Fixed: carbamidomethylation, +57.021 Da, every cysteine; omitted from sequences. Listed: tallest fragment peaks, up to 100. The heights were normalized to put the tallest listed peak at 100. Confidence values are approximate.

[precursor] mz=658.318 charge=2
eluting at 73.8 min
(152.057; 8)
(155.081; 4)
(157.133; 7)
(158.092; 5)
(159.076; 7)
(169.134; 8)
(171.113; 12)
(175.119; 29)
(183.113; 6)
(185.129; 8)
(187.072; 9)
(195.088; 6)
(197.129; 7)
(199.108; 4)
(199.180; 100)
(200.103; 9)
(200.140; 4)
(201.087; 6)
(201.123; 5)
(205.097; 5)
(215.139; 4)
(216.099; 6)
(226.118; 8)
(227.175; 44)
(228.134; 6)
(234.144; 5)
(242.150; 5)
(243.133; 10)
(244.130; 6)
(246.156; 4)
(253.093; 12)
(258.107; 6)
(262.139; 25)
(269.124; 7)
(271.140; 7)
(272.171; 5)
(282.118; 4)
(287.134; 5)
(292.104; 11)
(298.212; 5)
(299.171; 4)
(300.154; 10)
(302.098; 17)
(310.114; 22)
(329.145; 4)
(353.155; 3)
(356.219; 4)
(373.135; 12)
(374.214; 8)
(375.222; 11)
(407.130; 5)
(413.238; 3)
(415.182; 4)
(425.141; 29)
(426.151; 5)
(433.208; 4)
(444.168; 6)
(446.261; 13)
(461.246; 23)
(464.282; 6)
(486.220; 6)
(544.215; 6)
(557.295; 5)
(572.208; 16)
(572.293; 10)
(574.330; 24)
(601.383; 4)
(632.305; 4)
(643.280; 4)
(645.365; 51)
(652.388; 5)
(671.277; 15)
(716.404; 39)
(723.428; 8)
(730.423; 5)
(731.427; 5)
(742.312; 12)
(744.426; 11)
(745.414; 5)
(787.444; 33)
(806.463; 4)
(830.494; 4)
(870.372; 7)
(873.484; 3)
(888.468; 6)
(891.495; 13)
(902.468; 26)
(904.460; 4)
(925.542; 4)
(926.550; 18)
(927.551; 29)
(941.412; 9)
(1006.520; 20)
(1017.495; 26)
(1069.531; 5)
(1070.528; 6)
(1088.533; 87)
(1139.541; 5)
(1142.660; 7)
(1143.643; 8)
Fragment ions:
m/z 262.139: y(2)
m/z 375.222: y(3)
m/z 446.261: y(4)
m/z 645.365: y(6)
m/z 744.426: y(7)
m/z 891.495: y(8)
m/z 1006.520: y(9)
m/z 572.293: y(10)^2
m/z 310.114: b(3)
m/z 425.141: b(4)
m/z 572.208: b(5)
m/z 671.277: b(6)
m/z 742.312: b(7)
m/z 870.372: b(8)
m/z 941.412: b(9)
m/z 244.130: y(2)-18
m/z 557.295: y(5)-17
m/z 873.484: y(8)-18
m/z 292.104: b(3)-18
m/z 407.130: b(4)-18
m/z 282.118: a(3)
m/z 544.215: a(5)
m/z 643.280: a(6)
m/z 271.140: internal AQA
m/z 299.171: internal VAQ
m/z 300.154: internal ALD
m/z 433.208: internal DFVA
Putative IDs: {"DGHDFVAQALDK": "99%"}
Chemical formula: C57H86N16O20 | Explained intensity: 28% | Bond coverage: 9 of 11 | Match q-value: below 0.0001 | Taxon: Ruegeria pomeroyi | Order not shown by the fragments: D1-G2, D11-K12
Probable co-eluting peptide: LIADDAAALSGAAR (2+, m/z 657.85): y(1) 175.119, b(2) 227.175, y(2) 246.156, b(3) 298.212, y(4) 374.214, b(4) 413.238, y(5) 461.246, y(6) 574.330, y(8) 716.404, y(9) 787.444, y(10) 902.468, y(11) 1017.495, y(12) 1088.533

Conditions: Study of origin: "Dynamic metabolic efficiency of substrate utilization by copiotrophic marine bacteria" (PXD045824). Species in the dataset: Alteromonas macleodii and Ruegeria pomeroyi DSS-3. Sample details: strain: DSS-3; material: cells; medium: glucose + acetate. Proteolysis: trypsin. Acquired on Orbitrap Fusion.